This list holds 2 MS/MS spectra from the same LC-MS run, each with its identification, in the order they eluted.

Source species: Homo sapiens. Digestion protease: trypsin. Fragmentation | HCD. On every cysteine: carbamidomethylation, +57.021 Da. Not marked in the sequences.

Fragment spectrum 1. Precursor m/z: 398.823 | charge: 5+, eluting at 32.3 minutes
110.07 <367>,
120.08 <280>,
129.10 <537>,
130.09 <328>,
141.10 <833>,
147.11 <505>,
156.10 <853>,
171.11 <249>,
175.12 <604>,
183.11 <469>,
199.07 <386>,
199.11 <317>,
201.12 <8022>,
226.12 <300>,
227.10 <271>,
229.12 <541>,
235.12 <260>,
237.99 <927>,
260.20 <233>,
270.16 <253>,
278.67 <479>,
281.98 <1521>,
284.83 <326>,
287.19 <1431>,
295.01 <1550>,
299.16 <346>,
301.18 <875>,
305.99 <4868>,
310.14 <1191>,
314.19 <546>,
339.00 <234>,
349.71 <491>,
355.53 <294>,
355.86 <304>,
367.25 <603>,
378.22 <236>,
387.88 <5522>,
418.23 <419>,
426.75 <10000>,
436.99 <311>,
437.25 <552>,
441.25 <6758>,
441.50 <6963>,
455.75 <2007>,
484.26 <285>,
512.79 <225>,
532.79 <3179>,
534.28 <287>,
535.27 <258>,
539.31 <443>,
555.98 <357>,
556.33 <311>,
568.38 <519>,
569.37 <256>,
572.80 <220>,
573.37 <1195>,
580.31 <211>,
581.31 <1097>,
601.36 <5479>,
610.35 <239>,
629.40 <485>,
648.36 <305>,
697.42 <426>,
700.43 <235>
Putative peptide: DIPLRPHPPDPQAPQRR [99%]
Elemental formula: C87H140N30O24; Source protein: Pleckstrin homology domain-containing family G member 6 (PLEKHG6, Q3KR16); Location: 628-644; Neutral mass: 1989.079 Da
Identified fragments:
110.07: imm H
175.12: y1
201.12: a2
226.12: PQ internal
229.12: b2
235.12: PH internal
270.16: y4-NH3++
278.67: y4++
284.83: y7+++
310.14: PPD internal
314.19: y5++
355.53: y9+++
355.86: y9+++ isotope
367.25: PLR internal
378.22: y6++
387.88: y10+++
418.23: y7-NH3++
426.75: y7++
484.26: y8++
532.79: y9++
539.31: y4-NH3
556.33: y4
572.80: y10-NH3++
581.31: y10++
601.36: PLRPH internal
610.35: y5-NH3

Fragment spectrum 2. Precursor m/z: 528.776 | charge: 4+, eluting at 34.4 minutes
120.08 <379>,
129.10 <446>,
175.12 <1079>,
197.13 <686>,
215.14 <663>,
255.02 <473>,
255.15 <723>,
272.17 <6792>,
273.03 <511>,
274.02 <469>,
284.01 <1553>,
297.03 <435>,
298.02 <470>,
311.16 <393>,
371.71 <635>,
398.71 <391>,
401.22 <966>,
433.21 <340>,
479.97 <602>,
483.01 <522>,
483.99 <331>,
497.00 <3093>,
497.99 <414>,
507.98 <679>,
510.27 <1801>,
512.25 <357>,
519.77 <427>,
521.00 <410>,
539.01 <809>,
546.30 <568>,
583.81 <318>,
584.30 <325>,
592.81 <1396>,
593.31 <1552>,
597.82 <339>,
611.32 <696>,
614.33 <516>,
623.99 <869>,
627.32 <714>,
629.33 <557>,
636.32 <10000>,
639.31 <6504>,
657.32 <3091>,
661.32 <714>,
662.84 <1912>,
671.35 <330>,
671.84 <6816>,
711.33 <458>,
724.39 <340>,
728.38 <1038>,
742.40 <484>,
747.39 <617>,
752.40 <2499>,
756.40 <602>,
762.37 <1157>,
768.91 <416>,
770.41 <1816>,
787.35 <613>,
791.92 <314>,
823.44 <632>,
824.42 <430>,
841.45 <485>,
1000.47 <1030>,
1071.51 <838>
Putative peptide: EIREELASQRIEGAEEPR [99%]
Elemental formula: C87H146N28O33; Source protein: Pleckstrin homology domain-containing family G member 6 (PLEKHG6, Q3KR16); Location: 741-758; Neutral mass: 2111.075 Da
Identified fragments:
175.12: y1
215.14: a2
255.15: y2-NH3
272.17: y2
401.22: y3
510.27: b4-H2O
512.25: y4-H2O
519.77: b9-H2O++
583.81: y10-H2O++
584.30: y10-NH3++
592.81: y10++
593.31: y10++ isotope
597.82: b10-H2O++
623.99: y16+++
627.32: y11-H2O++
629.33: a5
636.32: y11++
639.31: b5-H2O
657.32: b5
662.84: y12-H2O++
671.84: y12++
728.38: y13++
747.39: b13-H2O++
752.40: b6-H2O
756.40: b13++
770.41: b6
791.92: b14++
823.44: b7-H2O
824.42: b7-NH3
841.45: b7